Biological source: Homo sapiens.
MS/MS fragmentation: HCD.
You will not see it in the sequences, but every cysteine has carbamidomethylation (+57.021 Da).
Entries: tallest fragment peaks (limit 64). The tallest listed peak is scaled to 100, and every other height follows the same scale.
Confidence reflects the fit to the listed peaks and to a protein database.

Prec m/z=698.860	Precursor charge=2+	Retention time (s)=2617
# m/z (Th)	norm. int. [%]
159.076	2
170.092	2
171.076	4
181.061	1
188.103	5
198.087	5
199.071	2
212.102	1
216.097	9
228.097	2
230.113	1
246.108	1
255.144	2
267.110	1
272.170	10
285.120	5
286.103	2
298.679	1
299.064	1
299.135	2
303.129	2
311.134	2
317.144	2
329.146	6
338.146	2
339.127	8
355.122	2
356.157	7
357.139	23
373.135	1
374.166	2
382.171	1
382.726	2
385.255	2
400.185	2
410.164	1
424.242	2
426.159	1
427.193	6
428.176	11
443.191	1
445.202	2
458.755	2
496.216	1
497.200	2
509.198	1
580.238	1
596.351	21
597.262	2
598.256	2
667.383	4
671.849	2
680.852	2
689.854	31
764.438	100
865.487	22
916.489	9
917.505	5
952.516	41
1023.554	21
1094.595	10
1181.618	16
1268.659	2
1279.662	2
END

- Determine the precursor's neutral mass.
  1395.705 Da. Working: subtract the proton mass 1.00728 from the m/z, then multiply by 2.

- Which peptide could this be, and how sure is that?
  QSSAASTPAPNLPR - 99%

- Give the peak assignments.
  [(764.438, "y7"), (952.516, "y9"), (689.854, "precursor-18^2"), (357.139, "b4-17"), (865.487, "y8"), (596.351, "y5"), (1023.554, "y10"), (1181.618, "y12"), (428.176, "b5-17"), (272.170, "y2"), (1094.595, "y11"), (216.097, "b2"), (356.157, "b4-18"), (427.193, "b5-18"), (285.120, "b3-18"), (198.087, "b2-18"), (188.103, "a2"), (667.383, "y6"), (199.071, "b2-17"), (317.144, "internal SSAA"), (255.144, "y2-17"), (374.166, "b4"), (303.129, "b3"), (159.076, "internal SA"), (286.103, "b3-17"), (445.202, "b5"), (1268.659, "y13"), (228.097, "internal SSA-18"), (385.255, "y3"), (382.726, "y7^2"), (424.242, "y8-18^2"), (246.108, "internal SSA"), (212.102, "internal PN"), (230.113, "internal SAA")]

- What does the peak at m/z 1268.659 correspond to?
  The m/z 1268.659 peak is y13, meaning the last 13 residues (SSAASTPAPNLPR), charge 1+.

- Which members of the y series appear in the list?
  y2, y3, y5, y6, y7, y8, y9, y10, y11, y12 and y13.

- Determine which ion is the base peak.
  Ion: y7. m/z: 764.438. Corresponds to the last 7 residues (PAPNLPR), charge 1+.